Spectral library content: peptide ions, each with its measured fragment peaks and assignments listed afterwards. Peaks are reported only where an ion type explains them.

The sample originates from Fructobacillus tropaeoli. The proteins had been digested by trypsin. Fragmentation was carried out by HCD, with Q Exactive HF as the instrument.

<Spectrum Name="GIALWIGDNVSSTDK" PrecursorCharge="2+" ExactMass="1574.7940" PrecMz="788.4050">
<Mz>242.150 171.113 86.097 143.118 159.091 355.234 272.176 300.169 541.313 537.253 327.238 72.081 450.217 371.205 157.133 147.112 513.317 185.128 357.191 129.102 84.081 363.187 287.098 262.141 636.319 87.056 922.408 74.061 750.360</Mz>
<intensity>100 48 40 25 24 18 16 14 13 12 12 11 9 9 8 6 6 6 5 4 3 3 3 3 2 2 2 2 2</intensity>
<label>"b3" "b2" "imm. L/I" "a2" "imm. W" "b4" "int. LW-CO" "int. LW" "b5" "y5" "a4" "imm. V" "y4" "int. ALW" "int. IA-CO" "y1" "a5" "int. IA" "int. WIG" "y1-H2O" "imm. K-NH3" "y3" "int. GDN" "y2" "y6" "imm. N" "y9" "imm. T" "y7"</label>
</Spectrum>
ID confidence: near certain

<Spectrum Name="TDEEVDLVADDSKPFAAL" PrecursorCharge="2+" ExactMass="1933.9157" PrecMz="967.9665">
<Mz>217.082 475.167 72.081 346.125 518.297 86.097 259.092 374.118 316.166 387.202 245.076 389.131 328.186 245.128 457.156 473.189 574.238 70.066 84.081 358.161 229.118 189.087 120.081 216.134 132.102 203.139 102.055 689.262 217.134 328.115 143.081 340.150 326.136 241.082 201.123 556.224 447.173 344.147 646.390 74.061 733.424 286.141 171.114</Mz>
<intensity>100 90 71 71 65 63 60 52 52 42 33 32 31 30 30 27 27 26 25 24 24 22 22 22 22 21 21 18 17 16 16 15 15 14 14 13 12 11 10 10 10 9 9</intensity>
<label>"b2" "b4" "imm. V" "b3" "y5" "imm. L/I" "int. EE" "int. DEE" "int. PFA" "int. PFAA" "int. DE" "int. ADDS" "int. VDL" "int. PF" "b4-H2O" "int. DEEV" "b5" "imm. P" "imm. K-NH3" "int. EEV" "int. EV" "a2" "imm. F" "int. SK" "y1" "y2" "imm. E" "b6" "int. PF-CO" "b3-H2O" "int. AA" "int. EEV-H2O" "int. EVD-H2O" "int. EE-H2O" "int. EV-CO" "b5-H2O" "a4" "int. EVD" "y6" "a1" "y7" "int. VAD" "int. VA"</label>
</Spectrum>
ID confidence: near certain

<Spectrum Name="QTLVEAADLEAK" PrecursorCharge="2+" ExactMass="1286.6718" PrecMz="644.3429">
<Mz>86.097 72.081 218.150 212.103 230.113 101.071 147.113 325.187 129.102 215.139 460.275 84.045 343.196 84.081 229.118 202.118 717.375 185.164 102.055 213.087 846.418 329.182 425.241 646.337 347.193 201.123 575.302 326.171 424.255 74.061 213.159 130.086 258.108 200.139 197.128 187.144 635.333</Mz>
<intensity>100 74 34 31 28 28 21 20 19 18 17 15 14 13 11 11 11 10 10 10 9 9 9 9 8 8 8 7 7 6 6 6 6 5 4 4 4</intensity>
<label>"imm. L/I" "imm. V" "y2" "b2-H2O" "b2" "a1" "y1" "b3-H2O" "y1-H2O" "int. TL" "y4" "imm. E-H2O" "b3" "imm. K-NH3" "int. VE" "a2" "y7" "int. LV-CO" "imm. E" "b2-NH3" "y8" "y3-H2O" "b4-NH3" "y6" "y3" "y2-NH3" "y5" "b3-NH3" "b4-H2O" "imm. T" "int. LV" "y1-NH3" "int. AAD" "y2-H2O" "int. TL-H2O" "int. TL-CO" "p-H2O 2+"</label>
</Spectrum>
ID confidence: near certain

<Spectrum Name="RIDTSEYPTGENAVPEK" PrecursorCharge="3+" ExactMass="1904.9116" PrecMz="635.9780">
<Mz>70.066 136.076 373.208 86.097 702.341 72.081 147.113 102.055 199.107 171.113 129.102 227.102 130.087 258.145 229.118 84.081 573.297 865.397 276.154 84.045 472.275 385.218 674.344 201.123 555.286 385.170 570.250 217.081 486.272 355.198 181.097 837.405 87.056 74.061 199.072 60.045 159.076 372.150</Mz>
<intensity>100 90 66 30 28 17 16 15 14 12 10 10 7 6 6 6 6 6 6 5 5 4 4 4 4 4 4 3 3 3 3 2 2 2 2 2 2 2</intensity>
<label>"imm. P" "imm. Y" "y3" "imm. L/I" "b6" "imm. V" "y1" "imm. E" "int. PT" "int. AV" "y1-H2O" "int. PE" "y1-NH3" "y2-H2O" "int. ID" "imm. K-NH3" "b5" "b7" "y2" "imm. E-H2O" "y4" "b3" "a6" "int. ID-CO" "b5-H2O" "int. PTGE" "int. PTGENA" "int. DT" "b4" "y3-H2O" "int. PT-H2O" "a7" "imm. N" "y1 2+" "int. DT-H2O" "imm. S" "int. TG" "int. GENA"</label>
</Spectrum>
ID confidence: near certain